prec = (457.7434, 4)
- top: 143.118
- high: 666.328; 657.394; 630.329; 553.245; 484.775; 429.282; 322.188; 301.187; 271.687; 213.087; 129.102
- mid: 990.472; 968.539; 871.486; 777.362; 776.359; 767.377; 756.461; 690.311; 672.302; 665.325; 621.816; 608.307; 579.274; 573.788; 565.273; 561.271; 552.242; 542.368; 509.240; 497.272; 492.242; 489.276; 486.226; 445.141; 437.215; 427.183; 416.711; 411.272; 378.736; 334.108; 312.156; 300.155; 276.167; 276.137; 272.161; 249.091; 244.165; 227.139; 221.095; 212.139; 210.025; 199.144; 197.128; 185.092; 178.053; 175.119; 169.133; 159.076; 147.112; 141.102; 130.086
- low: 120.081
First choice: (cam)-IEGEM(ox)KVPDVDIKGPK (40%); alternatively IE(cam)GEM(ox)KVPDVDIKGPK (20%); alternatively IEGE(cam)M(ox)KVPDVDIKGPK (5%)
What each peak is (first sequence): 143.118 = a1 | 484.775 = y9++ | 129.102 = y1-H2O | 301.187 = y3 | 213.087 = internal PD | 657.394 = y6 | 429.282 = y4 | 271.687 = y5++ | 871.486 = y8 | 968.539 = y9 | 542.368 = y5 | 756.461 = y7 | 272.161 = a2 | 427.183 = internal PDVD | 378.736 = y7++ | 197.128 = internal VP | 300.155 = b2 | 185.092 = internal PD-CO | 147.112 = y1 | 276.137 = internal M(ox)K | 312.156 = internal VPD | 227.139 = y2-NH3 | 334.108 = internal GEM(ox) | 169.133 = internal VP-CO | 244.165 = y2 | 411.272 = y4-H2O | 130.086 = y1-NH3

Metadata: Taxonomy: Mus musculus. The sample: material: keratinocytes; genotype: Cre-inducible TurboID-MAP3K1 transgenic. Cleaved with trypsin. Instrument: Orbitrap Eclipse, HCD.